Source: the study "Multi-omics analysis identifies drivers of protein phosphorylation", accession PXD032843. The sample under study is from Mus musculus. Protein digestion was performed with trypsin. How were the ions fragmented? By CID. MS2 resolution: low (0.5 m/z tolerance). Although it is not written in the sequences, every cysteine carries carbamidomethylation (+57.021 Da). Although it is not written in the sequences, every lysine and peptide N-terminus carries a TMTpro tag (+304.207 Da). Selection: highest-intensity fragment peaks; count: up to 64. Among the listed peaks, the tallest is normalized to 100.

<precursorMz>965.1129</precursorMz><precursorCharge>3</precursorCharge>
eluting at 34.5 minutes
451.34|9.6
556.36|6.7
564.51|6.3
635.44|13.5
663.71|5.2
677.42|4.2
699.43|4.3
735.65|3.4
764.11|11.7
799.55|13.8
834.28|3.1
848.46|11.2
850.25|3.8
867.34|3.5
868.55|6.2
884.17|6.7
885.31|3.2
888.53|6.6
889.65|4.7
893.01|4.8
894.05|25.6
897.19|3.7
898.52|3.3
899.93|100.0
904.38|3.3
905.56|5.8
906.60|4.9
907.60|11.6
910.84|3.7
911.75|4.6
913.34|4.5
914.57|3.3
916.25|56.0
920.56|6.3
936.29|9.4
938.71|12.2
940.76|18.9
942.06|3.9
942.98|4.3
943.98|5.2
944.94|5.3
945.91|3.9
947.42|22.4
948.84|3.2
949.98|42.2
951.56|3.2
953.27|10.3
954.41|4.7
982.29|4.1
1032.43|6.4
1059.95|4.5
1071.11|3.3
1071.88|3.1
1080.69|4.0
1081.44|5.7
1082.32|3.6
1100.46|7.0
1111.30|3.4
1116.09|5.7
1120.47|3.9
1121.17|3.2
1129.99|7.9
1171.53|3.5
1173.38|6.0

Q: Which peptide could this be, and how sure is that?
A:
1) NHPGSDTSPEAEAS(ph)S(ph)GGGGVALK, probability 95%

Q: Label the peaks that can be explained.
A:
940.76: y16 2+
799.55: b13 2+
635.44: y3
764.11: b12 2+
848.46: y6 or y15-H3PO4 2+
451.34: y1
1100.46: b8
556.36: b2
564.51: y2
905.56: y7

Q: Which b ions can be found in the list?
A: b2, b8, b12 and b13.